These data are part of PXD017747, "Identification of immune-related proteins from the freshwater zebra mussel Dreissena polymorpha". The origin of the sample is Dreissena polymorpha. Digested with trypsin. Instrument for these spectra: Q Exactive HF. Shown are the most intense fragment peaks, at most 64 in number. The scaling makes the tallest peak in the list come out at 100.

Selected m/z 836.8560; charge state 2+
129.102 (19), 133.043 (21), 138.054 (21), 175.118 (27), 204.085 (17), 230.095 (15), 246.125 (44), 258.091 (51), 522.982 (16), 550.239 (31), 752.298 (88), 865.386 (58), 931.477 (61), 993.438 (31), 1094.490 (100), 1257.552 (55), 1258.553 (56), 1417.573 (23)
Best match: TGPC(+57.02)YTQLSDNTC(+57.02)R
Match confidence: 99%
Mods: carbamidomethylation on C4 and carbamidomethylation on C13 | Precursor error: -0.4 ppm | Explained intensity: 76% | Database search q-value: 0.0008 | Stretches of unproven order: T1-P3, S9-D10, N11-C13
Fragment annotation: {"175.118": "y1+", "550.239": "y4+", "752.298": "y6+", "865.386": "y7+", "993.438": "y8+", "1094.490": "y9+", "1257.552": "y10+", "1417.573": "y11+", "230.095": "int PC(+57.02)-CO", "258.091": "int PC(+57.02)", "133.043": "imm. C(cam)", "1258.553": "y10+ 13C"}